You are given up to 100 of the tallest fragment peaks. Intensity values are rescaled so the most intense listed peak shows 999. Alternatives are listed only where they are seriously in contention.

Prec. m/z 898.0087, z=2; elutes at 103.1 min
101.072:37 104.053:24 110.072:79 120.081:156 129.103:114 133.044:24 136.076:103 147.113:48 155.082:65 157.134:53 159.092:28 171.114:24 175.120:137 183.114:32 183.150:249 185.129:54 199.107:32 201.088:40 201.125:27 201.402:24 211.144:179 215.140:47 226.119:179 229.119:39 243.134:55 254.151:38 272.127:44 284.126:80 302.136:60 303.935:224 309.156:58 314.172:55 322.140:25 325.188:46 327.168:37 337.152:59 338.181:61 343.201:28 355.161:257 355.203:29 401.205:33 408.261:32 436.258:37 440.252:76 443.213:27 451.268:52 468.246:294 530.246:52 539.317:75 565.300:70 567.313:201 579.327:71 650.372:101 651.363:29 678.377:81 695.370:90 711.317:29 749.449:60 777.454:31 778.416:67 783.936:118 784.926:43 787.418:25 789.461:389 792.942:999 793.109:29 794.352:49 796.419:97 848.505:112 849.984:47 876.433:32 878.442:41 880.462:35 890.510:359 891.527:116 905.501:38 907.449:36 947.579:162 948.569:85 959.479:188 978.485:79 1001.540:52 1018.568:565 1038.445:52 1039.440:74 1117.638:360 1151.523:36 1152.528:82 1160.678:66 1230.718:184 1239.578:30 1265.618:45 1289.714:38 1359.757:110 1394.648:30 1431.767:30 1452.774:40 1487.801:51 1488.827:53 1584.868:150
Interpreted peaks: 175.120 = y1+, 338.181 = y2+, 451.268 = y3+, 579.327 = y4+, 789.461 = y6+, 890.510 = y7+, 1018.568 = y8+, 1117.638 = y9+, 1230.718 = y10+, 1359.757 = y11+, 1487.801 = y13+, 1584.868 = y14+, 792.942 = y14++, 211.144 = b2+, 436.258 = b5+, 565.300 = b6+, 678.377 = b7+, 777.454 = b8+, 905.501 = b9+, 1001.540 = y8-NH3+, 783.936 = y14-H2O++, 183.150 = a2+, 408.261 = a5+, 155.082 = int. PG, 171.114 = int. TP-CO, 199.107 = int. TP, 201.088 = int. AE, 215.140 = int. EL-CO, 226.119 = int. PGA, 243.134 = int. EL, 309.156 = int. QTP-H2O, 314.172 = int. AEL, 327.168 = int. QTP, 355.161 = int. PGAE, 440.252 = int. QTPL, 468.246 = int. PGAEL, 567.313 = int. PGAELV, 101.072 = imm Q, 136.076 = imm Y
Putative peptide: PLPGAELVQTPLQLYR - confident, 99%
Modified residues: none; Molecular formula: C83H135N21O23; Cleavages seen: 12 of 15; Source protein: LYR motif-containing protein 9 (Lyrm9, Q3UN90); Taxon: Mus musculus

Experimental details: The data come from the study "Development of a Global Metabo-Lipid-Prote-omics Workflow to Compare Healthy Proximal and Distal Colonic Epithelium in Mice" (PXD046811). Origin (species): Mus musculus. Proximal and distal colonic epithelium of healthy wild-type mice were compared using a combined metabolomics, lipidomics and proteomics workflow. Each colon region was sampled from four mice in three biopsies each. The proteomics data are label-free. Sample details: genotype: wild type; health: healthy. The proteins underwent trypsin digestion. The fragmentation method was HCD, and the measurements were made on Q Exactive HF-X.